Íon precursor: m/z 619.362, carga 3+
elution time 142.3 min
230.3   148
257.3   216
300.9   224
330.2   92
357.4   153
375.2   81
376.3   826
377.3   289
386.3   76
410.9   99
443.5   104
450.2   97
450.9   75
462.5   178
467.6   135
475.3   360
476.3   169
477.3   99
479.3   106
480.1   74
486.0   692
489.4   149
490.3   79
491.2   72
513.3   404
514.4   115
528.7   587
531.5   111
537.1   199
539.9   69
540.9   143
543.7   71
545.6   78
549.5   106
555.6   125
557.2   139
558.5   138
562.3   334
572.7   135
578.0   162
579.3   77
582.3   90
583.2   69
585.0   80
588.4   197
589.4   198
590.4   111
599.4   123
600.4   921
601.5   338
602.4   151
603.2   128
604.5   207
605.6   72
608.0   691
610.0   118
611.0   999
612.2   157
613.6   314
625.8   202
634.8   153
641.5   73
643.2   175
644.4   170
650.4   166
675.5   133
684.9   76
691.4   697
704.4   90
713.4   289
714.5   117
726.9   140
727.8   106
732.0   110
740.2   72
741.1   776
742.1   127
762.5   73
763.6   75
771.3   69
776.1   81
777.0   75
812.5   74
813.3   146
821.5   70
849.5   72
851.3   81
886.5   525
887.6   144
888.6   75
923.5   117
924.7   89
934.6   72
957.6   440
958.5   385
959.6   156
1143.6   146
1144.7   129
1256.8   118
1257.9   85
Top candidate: [TMT6plex]-VLDTLDAWLSHK[TMT6plex], probability 99%
Mods: a TMT 6/10/11-plex tag on the N-terminus and a TMT 6/10/11-plex tag on K12
Chemical formula: C80[13C]8H140N18[15N]2O23
Monoisotopic mass: 1855.0609 Da
Matched intensity: 40%
Backbone bonds with an ion: 7 of 11
From protein: Thymus-specific serine protease (PAPYR_4796, A0ABQ8UP29)
Location: 464-475
Taxon: Paratrimastix pyriformis
Precursor neutral mass: 1855.064 Da
Residues the ladder does not order: V1-D3, T4-D6
Assignments: 376.3 [y1], 513.3 [y2], 257.3 [y2^2], 600.4 [y3], 300.9 [y3^2], 713.4 [y4], 357.4 [y4^2], 450.2 [y5^2], 486.0 [y6^2], 650.4 [y9^2], 886.5 [b6], 957.6 [b7], 479.3 [b7^2], 1143.6 [b8], 1256.8 [b9], 741.1 [b11^2], 732.0 [b11-H2O^2], 613.6 [precursor-H2O^3], 377.3 [y1 iso1], 514.4 [y2 iso1], 601.5 [y3 iso1], 714.5 [y4 iso1], 887.6 [b6 iso1], 1144.7 [b8 iso1], 1257.9 [b9 iso1]

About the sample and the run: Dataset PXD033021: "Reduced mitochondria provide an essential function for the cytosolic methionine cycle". The biological material was derived from Paratrimastix pyriformis. Sample details: material: cells; tmt channels: differential centrifugation subcellular fractions (LOPIT). Enzymatic digestion was performed using trypsin. Fragmentation by CID; spectra measured on Orbitrap Fusion. Fragment tolerance: 0.5 m/z.